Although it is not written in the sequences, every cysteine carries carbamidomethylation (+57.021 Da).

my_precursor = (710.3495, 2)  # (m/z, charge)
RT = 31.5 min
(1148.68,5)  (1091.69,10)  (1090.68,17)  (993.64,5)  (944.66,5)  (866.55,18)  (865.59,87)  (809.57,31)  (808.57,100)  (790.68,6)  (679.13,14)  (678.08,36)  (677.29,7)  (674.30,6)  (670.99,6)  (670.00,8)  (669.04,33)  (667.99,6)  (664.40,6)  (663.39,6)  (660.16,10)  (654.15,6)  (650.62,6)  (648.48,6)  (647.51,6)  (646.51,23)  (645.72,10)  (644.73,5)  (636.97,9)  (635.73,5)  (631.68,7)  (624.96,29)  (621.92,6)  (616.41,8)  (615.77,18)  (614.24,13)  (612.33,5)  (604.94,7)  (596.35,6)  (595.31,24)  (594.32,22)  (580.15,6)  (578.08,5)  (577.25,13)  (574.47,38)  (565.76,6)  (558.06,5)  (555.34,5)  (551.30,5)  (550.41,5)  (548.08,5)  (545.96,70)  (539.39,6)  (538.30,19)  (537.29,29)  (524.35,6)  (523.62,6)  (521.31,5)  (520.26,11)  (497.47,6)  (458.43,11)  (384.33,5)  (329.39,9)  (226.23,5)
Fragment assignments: 329.39 -> y3 | 458.43 -> y4 | 614.24 -> y6 | 808.57 -> y8 | 865.59 -> y9 | 993.64 -> y10 | 497.47 -> y10++ | 1090.68 -> y11 | 545.96 -> y11++ | 574.47 -> y12++ | 624.96 -> y13++ | 555.34 -> b6 | 612.33 -> b7 | 1148.68 -> b13 | 790.68 -> y8-H2O | 537.29 -> b6-H2O | 594.32 -> b7-H2O | 595.31 -> b7-NH3 | 944.66 -> b11-H2O | 809.57 -> y8 isotope | 866.55 -> y9 isotope
Possible sequences: {"GNTGPQGPPGVEGPR": "99%"}
Molecular formula: C59H94N20O21; Matched intensity: 58%; Bond coverage: 10 of 14; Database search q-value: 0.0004; Measured neutral mass: 1418.684 Da

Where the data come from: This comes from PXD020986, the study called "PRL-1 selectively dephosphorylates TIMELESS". This sample is of Drosophila melanogaster origin. S2 cells transfected with kinases, tagged TIM/PER and PRL-1 or PRL-1 dsRNA; copper induction, MG132 and cycloheximide; immunoprecipitation, SDS-PAGE band excision, in-gel digestion; LTQ Orbitrap Elite phosphosite identification (Proteome Discoverer msf results). Sample conditions: strain: S2; material: cells, immunoprecipitated gel band. Protein cleavage by trypsin. The instrument in this experiment was LTQ Orbitrap Elite; ions were fragmented by CID. Fragment tolerance: 0.5 m/z.